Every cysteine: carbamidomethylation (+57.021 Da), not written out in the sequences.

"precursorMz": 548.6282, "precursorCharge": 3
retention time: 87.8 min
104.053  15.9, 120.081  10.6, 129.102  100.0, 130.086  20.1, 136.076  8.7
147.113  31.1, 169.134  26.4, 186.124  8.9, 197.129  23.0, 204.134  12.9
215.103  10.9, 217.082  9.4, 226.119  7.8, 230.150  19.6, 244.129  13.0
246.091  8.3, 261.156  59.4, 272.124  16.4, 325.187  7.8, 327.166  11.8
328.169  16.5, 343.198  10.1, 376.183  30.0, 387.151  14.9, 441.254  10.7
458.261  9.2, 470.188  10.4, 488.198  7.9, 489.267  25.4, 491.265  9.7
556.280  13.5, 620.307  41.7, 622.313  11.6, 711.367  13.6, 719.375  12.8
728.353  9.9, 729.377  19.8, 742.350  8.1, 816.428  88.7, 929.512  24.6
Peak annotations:
- imm M, 104.053
- y1-H2O+, 129.102
- y1-NH3+, 130.086
- y1+, 147.113
- int PV-CO, 169.134
- y2-H2O+, 186.124
- int PV, 197.129
- y2+, 204.134
- b2+, 215.103
- int DT, 217.082
- int TK, 230.150
- a3+, 244.129
- y3+, 261.156
- b3+, 272.124
- int PVM, 328.169
- y4+, 376.183
- int N(deam)GVD, 387.151
- int LPVM, 441.254
- int DTKL, 458.261
- y5+, 489.267
- int PVMLD, 556.280
- y6+, 620.307
- y7+, 719.375
- y8+, 816.428
- y9+, 929.512
Top hit: VN(deam)GVDTKLPVMLDGGK, probability 0.98
Modifications: deamidation on N2; Calculated mass: 1642.8600 Da; Mass error: +1.7 ppm; Share of listed intensity explained: 81%; Precursor neutral mass: 1642.863 Da

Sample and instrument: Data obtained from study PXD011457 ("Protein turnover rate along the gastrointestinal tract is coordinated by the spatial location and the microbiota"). Species: Mus musculus. Proteolytic enzyme: trypsin. The peptide ions were fragmented by HCD.